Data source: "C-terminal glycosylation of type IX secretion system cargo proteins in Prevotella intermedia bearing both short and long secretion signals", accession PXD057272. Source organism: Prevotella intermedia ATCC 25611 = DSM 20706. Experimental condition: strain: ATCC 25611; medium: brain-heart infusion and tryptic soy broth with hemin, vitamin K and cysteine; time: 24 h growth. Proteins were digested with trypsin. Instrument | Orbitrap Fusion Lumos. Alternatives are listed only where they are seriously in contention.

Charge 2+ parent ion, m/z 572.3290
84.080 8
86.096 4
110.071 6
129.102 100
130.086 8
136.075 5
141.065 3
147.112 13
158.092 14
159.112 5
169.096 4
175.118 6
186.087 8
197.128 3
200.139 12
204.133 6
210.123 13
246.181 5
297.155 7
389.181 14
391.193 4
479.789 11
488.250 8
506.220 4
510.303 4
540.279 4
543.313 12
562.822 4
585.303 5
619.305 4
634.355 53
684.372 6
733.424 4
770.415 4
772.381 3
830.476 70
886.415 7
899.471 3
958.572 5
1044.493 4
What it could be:
1. NAKPVPYQVK [firm, 99%]
PTMs: none
Calculated mass: 1142.6448 Da
Error: -1.2 ppm
Share of listed intensity explained: 79%
Backbone bonds with an ion: 7 of 9
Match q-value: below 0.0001
Neutral mass: 1142.643 Da
Residues the ladder does not order: N1-A2, P6-Y7
Peaks accounted for:
84.080	immonium K-NH3
129.102	y_1-H2O
130.086	y_1-NH3
136.075	immonium Y
147.112	y_1
158.092	a_2
186.087	b_2
197.128	internal-PV
200.139	internal-AK
246.181	y_2
297.155	b_3-NH3
389.181	internal-PYQ
479.789	y_8(2+)
488.250	internal-VPYQ
510.303	b_5
585.303	internal-PVPYQ
634.355	y_5
684.372	internal-PVPYQV
733.424	y_6
770.415	b_7
830.476	y_7
958.572	y_8